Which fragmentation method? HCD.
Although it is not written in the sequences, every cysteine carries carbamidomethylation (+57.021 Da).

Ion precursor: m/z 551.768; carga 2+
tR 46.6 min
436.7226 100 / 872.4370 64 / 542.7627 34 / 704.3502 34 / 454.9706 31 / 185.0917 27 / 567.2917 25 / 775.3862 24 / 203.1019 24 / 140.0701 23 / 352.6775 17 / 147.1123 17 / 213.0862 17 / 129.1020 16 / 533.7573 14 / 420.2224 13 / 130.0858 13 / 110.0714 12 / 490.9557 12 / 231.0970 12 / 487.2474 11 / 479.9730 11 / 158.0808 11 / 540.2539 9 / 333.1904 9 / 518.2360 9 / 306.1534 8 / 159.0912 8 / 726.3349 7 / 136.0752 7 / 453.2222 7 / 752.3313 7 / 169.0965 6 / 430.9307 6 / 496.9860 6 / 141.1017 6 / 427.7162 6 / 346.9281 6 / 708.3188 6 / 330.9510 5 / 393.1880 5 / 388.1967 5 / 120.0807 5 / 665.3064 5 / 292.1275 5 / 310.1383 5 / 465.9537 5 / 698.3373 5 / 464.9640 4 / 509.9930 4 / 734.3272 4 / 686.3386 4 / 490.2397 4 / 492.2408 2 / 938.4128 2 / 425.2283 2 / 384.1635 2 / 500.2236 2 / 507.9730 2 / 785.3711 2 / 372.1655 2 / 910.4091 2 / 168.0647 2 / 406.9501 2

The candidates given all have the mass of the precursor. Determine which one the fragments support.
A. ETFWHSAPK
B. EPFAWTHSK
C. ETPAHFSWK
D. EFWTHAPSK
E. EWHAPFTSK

Result: C, ETPAHFSWK.

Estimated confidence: 0.99
Explained peaks: y1+ (147.1123), y2+ (333.1904), y3+ (420.2224), y4+ (567.2917), y5+ (704.3502), y5++ (352.6775), y6+ (775.3862), y6++ (388.1967), y7+ (872.4370), y7++ (436.7226), y8++ (487.2474), b2+ (231.0970), y1-H2O+ (129.1020), y1-NH3+ (130.0858), y5-H2O+ (686.3386), y7-H2O++ (427.7162), b2-H2O+ (213.0862), b3-H2O+ (310.1383), b5-H2O+ (518.2360), b6-H2O+ (665.3064), b7-H2O+ (752.3313), b8-H2O+ (938.4128), a2+ (203.1019), p-H2O++ (542.7627), int. PA-CO (141.1017), int. PA (169.0965), int. PAH (306.1534), int. HFS (372.1655), int. PAHF (453.2222), int. PAHFS (540.2539), int. PAHFSW (726.3349), imm H (110.0714), imm F (120.0807), imm W (159.0912)